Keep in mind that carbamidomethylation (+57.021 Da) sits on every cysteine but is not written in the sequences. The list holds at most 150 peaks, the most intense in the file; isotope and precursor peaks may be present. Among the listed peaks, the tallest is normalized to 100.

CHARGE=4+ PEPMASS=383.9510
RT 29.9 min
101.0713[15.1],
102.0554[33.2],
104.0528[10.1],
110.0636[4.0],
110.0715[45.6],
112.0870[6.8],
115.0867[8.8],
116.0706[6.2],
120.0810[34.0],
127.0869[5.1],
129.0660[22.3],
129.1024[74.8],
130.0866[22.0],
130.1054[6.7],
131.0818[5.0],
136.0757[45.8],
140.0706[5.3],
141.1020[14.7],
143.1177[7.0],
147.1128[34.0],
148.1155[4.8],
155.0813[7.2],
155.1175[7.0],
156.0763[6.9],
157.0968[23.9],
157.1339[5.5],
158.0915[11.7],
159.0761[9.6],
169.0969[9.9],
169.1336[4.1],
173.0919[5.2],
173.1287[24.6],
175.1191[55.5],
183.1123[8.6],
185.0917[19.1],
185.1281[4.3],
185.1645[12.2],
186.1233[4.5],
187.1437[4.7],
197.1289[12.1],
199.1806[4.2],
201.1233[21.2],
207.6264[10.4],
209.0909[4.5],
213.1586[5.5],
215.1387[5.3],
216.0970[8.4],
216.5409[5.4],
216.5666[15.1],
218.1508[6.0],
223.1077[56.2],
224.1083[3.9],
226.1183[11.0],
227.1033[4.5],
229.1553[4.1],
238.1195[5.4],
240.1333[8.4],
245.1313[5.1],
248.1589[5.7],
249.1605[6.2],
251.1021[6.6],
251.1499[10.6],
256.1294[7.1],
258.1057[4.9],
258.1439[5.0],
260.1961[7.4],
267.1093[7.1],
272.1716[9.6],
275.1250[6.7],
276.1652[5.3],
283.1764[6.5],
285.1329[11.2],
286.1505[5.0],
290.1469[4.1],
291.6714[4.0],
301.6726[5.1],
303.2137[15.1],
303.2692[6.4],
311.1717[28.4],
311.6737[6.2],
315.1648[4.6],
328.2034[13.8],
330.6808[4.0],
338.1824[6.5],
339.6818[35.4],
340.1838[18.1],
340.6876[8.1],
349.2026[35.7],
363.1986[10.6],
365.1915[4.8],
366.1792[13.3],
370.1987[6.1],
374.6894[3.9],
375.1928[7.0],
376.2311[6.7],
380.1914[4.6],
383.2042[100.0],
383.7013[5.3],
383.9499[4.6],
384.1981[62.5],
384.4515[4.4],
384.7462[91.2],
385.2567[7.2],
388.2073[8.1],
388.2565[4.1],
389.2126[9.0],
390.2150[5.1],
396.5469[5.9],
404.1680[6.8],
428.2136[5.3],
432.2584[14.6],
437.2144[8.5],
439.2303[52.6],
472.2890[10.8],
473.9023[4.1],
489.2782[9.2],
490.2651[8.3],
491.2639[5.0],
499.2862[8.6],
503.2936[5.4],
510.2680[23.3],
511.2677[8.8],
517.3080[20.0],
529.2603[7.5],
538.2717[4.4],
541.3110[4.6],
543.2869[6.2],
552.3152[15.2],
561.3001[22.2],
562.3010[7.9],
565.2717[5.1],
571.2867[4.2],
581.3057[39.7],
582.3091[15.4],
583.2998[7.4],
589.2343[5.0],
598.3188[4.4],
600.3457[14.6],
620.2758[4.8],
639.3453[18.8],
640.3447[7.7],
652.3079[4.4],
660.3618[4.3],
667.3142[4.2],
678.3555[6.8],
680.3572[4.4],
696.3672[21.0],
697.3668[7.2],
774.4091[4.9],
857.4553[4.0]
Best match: LHHELENVEEKR (near certain, 99%)
Elemental formula: C65H105N21O22 | Calculated mass: 1531.7743 Da | Precursor mass error: +0.4 ppm | Share of listed intensity explained: 15% | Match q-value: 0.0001 | Observed mass: 1531.775 Da
Peak identities: 175.1191 is y1 | 303.2137 is y2 | 432.2584 is y3 | 561.3001 is y4 | 660.3618 is y5 | 774.4091 is y6 | 428.2136 is y10+++ | 473.9023 is y11+++ | 251.1499 is b2 | 388.2073 is b3 | 173.0919 is b4+++ | 380.1914 is b6++ | 437.2144 is b7++ | 158.0915 is y1-NH3 | 207.6264 is y3-H2O++ | 543.2869 is y4-H2O | 370.1987 is b3-H2O | 383.9499 is precursor++++ | 102.0554 is immonium E | 110.0715 is immonium H | 112.0870 is immonium R-NH3 | 562.3010 is y4 13C
Probable co-eluting peptide: SPAFTSR, 2+, precursor 383.20. Ions: 185.0917 is b2 | 256.1294 is b3 | 363.1986 is y3 | 510.2680 is y4 | 581.3057 is y5 | 678.3555 is y6

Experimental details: Organism(s): Homo sapiens. Conditions of this sample: material: brain tissue; clinical group: idiopathic Parkinson's disease. Digest: trypsin. Spectra were recorded on Q Exactive HF using HCD fragmentation.